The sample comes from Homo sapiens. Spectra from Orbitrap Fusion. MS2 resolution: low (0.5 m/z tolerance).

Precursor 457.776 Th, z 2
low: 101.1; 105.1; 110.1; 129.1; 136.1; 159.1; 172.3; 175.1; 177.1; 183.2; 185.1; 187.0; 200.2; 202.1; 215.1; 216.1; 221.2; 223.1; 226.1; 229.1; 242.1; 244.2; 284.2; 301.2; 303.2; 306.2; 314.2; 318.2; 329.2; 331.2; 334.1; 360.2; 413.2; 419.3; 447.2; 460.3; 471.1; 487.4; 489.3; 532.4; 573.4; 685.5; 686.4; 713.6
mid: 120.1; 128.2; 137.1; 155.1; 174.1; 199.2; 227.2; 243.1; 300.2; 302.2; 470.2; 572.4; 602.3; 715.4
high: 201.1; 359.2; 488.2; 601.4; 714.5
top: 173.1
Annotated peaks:
155.1	y1 +K(+8)
302.2	y2 +F
359.2	y3 +G
488.2	y4 +E
601.4	y5 +L
714.5	y6 +I
201.1	b2 +SI
137.1	y1-H2O
284.2	y2-H2O
470.2	y4-H2O
173.1	a2
120.1	imm. F
360.2	y3 isotope
471.1	y4-H2O isotope
489.3	y4 isotope
602.3	y5 isotope
715.4	y6 isotope
Likeliest peptide: SIILEGFK(+8)
Probability correct: 99%
Close rivals: none
Monoisotopic mass: 913.5364 Da | Share of listed intensity explained: 68% | Cleavages seen: 6 of 7 | From protein: Structural maintenance of chromosomes protein 2 (SMC2, O95347) | Position in protein: 5-12 | Species: Homo sapiens | Neutral mass: 913.537 Da